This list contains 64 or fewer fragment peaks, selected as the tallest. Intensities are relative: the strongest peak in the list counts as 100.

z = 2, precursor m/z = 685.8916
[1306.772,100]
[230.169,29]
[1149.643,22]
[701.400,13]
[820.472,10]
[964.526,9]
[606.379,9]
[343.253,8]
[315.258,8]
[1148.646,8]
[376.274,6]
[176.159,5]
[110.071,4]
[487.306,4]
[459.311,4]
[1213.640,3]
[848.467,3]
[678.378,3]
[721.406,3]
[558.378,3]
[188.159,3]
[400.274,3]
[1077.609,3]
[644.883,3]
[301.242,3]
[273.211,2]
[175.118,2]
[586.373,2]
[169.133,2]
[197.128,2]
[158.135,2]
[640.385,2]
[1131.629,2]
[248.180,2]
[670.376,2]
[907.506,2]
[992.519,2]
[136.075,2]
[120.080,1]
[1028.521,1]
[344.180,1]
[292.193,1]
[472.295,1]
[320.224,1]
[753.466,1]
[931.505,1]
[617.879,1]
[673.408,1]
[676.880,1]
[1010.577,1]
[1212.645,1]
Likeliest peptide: [+229.1629]-IGSVDFM[+15.9949]K[+229.1629] (very strong, 99%)
Calculated monoisotopic mass: 1369.7681 Da; Intensity explained: 40%; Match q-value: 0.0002; Protein match: EF-hand domain-containing protein (NEMVEDRAFT_v1g240187, A7RRJ7); Taxon: Nematostella vectensis; Precursor neutral mass: 1369.769 Da; Residues whose order the peaks leave open: none
Peak labels:
- 120.080: imm. F
- 230.169: tag ion
- 315.258: a(1)+
- 343.253: b(1)+
- 376.274: y(1)+
- 400.274: b(2)+
- 459.311: a(3)+
- 487.306: b(3)+
- 558.378: a(4)+
- 586.373: b(4)+
- 606.379: y(3)-CH4SO+
- 670.376: y(3)+
- 673.408: a(5)+
- 676.880: p-H2O++
- 701.400: b(5)+
- 721.406: y(4)-CH4SO+
- 820.472: a(6)+
- 848.467: b(6)+
- 907.506: y(6)-CH4SO+
- 931.505: b(7)-CH4SO+
- 964.526: y(7)-CH4SO+
- 1028.521: y(7)+

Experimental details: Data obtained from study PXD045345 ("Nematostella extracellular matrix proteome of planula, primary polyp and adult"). The sample is from Nematostella vectensis. Enzyme: trypsin. Acquired on Q Exactive.